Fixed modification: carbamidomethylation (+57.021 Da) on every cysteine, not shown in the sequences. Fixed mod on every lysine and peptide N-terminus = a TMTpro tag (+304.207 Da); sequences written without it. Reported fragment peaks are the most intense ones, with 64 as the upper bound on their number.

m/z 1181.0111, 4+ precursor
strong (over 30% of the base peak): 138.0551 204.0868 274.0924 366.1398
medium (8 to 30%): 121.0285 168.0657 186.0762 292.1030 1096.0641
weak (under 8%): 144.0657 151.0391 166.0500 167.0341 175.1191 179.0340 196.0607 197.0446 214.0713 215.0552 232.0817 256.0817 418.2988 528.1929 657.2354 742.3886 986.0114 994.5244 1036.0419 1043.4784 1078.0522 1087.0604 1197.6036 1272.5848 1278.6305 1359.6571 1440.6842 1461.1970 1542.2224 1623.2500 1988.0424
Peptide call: LAN(HexNAc5Hex7NeuAc2)LTQGEDQYYLR with an M+1 precursor
Confidence: 90%
PTMs: an N-glycan of composition HexNAc5Hex7NeuAc2 on N3 | Formula: C186[13C]7H308N28[15N]2O104 | Monoisotopic mass: 4718.9910 Da | Backbone bonds with an ion: 5 of 13 | Species: Homo sapiens | Observed mass: 4720.015 Da (M+1 peak) | Order not shown by the fragments: A2-L4, T5-Q6, G7-D9, Q10-L13
Assigned peaks: 138.0551 (HexNAc fragment oxonium), 144.0657 (HexNAc fragment oxonium), 168.0657 (HexNAc-2H2O oxonium), 175.1191 (y1), 186.0762 (HexNAc-H2O oxonium), 204.0868 (HexNAc oxonium), 274.0924 (NeuAc-H2O oxonium), 292.1030 (NeuAc oxonium), 366.1398 (HexHexNAc oxonium), 418.2988 (b1), 528.1929 (Hex2HexNAc oxonium), 657.2354 (HexHexNAcNeuAc oxonium), 742.3886 (y5), 994.5244 (Y0^2+), 1043.4784 (y8), 1096.0641 (Y1^2+), 1197.6036 (Y2^2+), 1272.5848 (y10), 1278.6305 (Y3^2+), 1359.6571 (Y4^2+), 1440.6842 (Y5^2+), 1988.0424 (Y0)

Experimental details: Sample organism: Homo sapiens. Digestion of the proteins employed trypsin. Setup: Orbitrap Ascend, HCD.